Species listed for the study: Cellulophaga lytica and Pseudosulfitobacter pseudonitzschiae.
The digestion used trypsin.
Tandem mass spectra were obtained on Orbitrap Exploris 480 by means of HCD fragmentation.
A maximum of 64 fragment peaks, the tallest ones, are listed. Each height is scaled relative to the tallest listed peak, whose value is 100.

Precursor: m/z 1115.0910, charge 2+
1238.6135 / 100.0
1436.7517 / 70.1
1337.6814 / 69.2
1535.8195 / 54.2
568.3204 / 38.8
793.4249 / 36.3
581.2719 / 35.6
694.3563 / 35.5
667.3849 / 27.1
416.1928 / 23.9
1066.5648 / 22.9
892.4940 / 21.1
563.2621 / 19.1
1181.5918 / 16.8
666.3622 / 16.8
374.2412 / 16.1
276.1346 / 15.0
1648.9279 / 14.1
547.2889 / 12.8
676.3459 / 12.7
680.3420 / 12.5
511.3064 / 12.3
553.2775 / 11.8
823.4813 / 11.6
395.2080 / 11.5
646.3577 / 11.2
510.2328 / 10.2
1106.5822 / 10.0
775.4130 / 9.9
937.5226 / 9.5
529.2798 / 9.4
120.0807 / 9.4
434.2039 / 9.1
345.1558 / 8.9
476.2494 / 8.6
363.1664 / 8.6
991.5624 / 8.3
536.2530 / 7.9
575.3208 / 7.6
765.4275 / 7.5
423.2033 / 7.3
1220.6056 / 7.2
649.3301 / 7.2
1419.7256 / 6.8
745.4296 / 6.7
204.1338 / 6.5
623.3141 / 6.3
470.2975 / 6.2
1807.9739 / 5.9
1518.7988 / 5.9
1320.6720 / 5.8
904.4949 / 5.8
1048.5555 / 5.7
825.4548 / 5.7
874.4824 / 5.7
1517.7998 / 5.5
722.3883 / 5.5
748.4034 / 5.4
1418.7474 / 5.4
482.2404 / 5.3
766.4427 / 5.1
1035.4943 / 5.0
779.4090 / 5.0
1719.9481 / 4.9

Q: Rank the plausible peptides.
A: AFGFSAIVVVGDENGVVGHGLGK
Chance of being right: 0.99
Not ruled out: none close

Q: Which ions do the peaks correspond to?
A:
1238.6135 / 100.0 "y13"
1436.7517 / 70.1 "y15"
1337.6814 / 69.2 "y14"
1535.8195 / 54.2 "y16"
568.3204 / 38.8 "y6"
793.4249 / 36.3 "b8"
581.2719 / 35.6 "b6"
694.3563 / 35.5 "b7"
667.3849 / 27.1 "y7"
416.1928 / 23.9 "?"
1066.5648 / 22.9 "y11"
892.4940 / 21.1 "b9"
563.2621 / 19.1 "b6-H2O"
1181.5918 / 16.8 "y12"
666.3622 / 16.8 "a7"
374.2412 / 16.1 "y4"
276.1346 / 15.0 "b3"
1648.9279 / 14.1 "?"
547.2889 / 12.8 "?"
676.3459 / 12.7 "b7-H2O"
680.3420 / 12.5 "?"
511.3064 / 12.3 "?"
553.2775 / 11.8 "a6"
823.4813 / 11.6 "y9"
395.2080 / 11.5 "a4"
646.3577 / 11.2 "?"
510.2328 / 10.2 "b5"
1106.5822 / 10.0 "parent-NH3^2+"
775.4130 / 9.9 "b8-H2O"
937.5226 / 9.5 "y10"
529.2798 / 9.4 "?"
120.0807 / 9.4 "immonium F"
434.2039 / 9.1 "?"
345.1558 / 8.9 "?"
476.2494 / 8.6 "?"
363.1664 / 8.6 "internal-GFSA"
991.5624 / 8.3 "b10"
536.2530 / 7.9 "?"
575.3208 / 7.6 "?"
765.4275 / 7.5 "a8"
423.2033 / 7.3 "b4"
1220.6056 / 7.2 "y13-H2O"
649.3301 / 7.2 "?"
1419.7256 / 6.8 "y15-NH3"
745.4296 / 6.7 "?"
204.1338 / 6.5 "y2"
623.3141 / 6.3 "?"
470.2975 / 6.2 "?"
1807.9739 / 5.9 "?"
1518.7988 / 5.9 "y16-NH3"
1320.6720 / 5.8 "?"
904.4949 / 5.8 "?"
1048.5555 / 5.7 "y11-H2O"
825.4548 / 5.7 "?"
874.4824 / 5.7 "b9-H2O"
1517.7998 / 5.5 "y16-H2O"
722.3883 / 5.5 "?"
748.4034 / 5.4 "?"
1418.7474 / 5.4 "y15-H2O"
482.2404 / 5.3 "a5"
766.4427 / 5.1 "?"
1035.4943 / 5.0 "?"
779.4090 / 5.0 "?"
1719.9481 / 4.9 "y18"

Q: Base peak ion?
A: m/z 1238.6135 represents y13, namely the last 13 residues (GDENGVVGHGLGK), charge 1+.

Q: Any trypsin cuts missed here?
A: Zero.

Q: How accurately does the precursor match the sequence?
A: Taking 1115.0868 as the calculated m/z, the error equals +3.8 ppm.